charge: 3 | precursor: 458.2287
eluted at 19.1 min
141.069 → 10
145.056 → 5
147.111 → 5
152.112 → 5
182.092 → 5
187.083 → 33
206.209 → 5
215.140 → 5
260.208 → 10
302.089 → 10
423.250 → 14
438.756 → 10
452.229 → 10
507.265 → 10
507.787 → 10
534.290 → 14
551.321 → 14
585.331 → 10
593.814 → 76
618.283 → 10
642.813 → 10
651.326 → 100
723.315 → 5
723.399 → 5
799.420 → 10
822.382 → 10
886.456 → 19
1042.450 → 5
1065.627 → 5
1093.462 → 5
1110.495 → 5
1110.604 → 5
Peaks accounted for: 147.111 [y1]; 551.321 [y4]; 799.420 [y6]; 886.456 [y7]; 507.787 [y8^2+]; 593.814 [y10^2+]; 651.326 [y11^2+]; 534.290 [y4-17]; 642.813 [y11-17^2+]; 452.229 [precursor-18^3+]
Likeliest peptide: ADDGKSFTQYLK, probability 99%
Modified residues: none; Chemical formula: C61H93N15O21; Mass error: -2.0 ppm; Share of listed intensity explained: 59%; Backbone bonds with an ion: 7 of 11; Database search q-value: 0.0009; Stretches of unproven order: D3-G4, F7-T8, Q9-L11

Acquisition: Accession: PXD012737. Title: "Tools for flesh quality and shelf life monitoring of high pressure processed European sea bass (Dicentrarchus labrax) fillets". Organism: Dicentrarchus labrax. Sample conditions: run type: pooled QC. Digestion: trypsin. Tandem mass spectra were obtained on TripleTOF 5600.